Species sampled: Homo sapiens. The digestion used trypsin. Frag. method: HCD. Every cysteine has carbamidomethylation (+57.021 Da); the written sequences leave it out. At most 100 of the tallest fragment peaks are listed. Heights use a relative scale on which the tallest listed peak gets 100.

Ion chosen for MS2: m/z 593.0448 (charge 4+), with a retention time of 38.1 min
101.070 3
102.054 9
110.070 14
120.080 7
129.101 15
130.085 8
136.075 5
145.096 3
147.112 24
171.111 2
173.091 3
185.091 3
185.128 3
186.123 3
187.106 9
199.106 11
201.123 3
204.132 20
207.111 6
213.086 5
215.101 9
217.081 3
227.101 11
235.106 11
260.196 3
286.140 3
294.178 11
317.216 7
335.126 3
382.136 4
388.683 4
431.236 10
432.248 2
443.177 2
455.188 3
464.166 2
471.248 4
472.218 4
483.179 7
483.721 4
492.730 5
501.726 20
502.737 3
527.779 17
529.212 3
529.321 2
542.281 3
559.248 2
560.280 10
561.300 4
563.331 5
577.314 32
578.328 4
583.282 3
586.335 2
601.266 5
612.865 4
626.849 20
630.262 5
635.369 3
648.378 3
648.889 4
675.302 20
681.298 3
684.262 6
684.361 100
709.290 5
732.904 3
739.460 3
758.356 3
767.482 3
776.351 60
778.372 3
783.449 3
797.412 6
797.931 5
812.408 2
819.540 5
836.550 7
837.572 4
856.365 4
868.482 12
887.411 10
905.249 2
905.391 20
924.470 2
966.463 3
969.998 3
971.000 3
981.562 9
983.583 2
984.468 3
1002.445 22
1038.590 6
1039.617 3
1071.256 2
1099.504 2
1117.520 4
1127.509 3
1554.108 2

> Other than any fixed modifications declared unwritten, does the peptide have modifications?
No.

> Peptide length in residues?
The peptide is 20 residues long.

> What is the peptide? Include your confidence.
AREDEARLLVVDPETDEHFK - near certain, 99%

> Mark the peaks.
147.112 y(1) +K; 294.178 y(2) +F; 431.236 y(3) +H; 560.280 y(4) +E; 675.302 y(5) +D; 776.351 y(6) +T; 388.683 y(6)++; 905.391 y(7) +E; 1002.445 y(8) +P; 501.726 y(8)++; 472.218 b(4); 527.779 b(9)++; 577.314 b(10)++ +V; 626.849 b(11)++ +V; 684.361 b(12)++ +D; 797.412 b(14)++ +PE; 129.101 y(1)-H2O; 130.085 y(1)-NH3; 455.188 b(4)-NH3; 185.091 internal DP-CO; 187.106 internal VD-CO; 199.106 internal PE-CO; 213.086 internal DP; 215.101 internal VD; 217.081 internal TD; 227.101 internal PE; 443.177 internal DPET; 483.179 internal TDEH; 102.054 imm(E); 110.070 imm(H); 120.080 imm(F)

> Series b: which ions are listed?
b4, b9, b10, b11, b12 and b14.

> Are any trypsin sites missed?
2: after R2 and R7.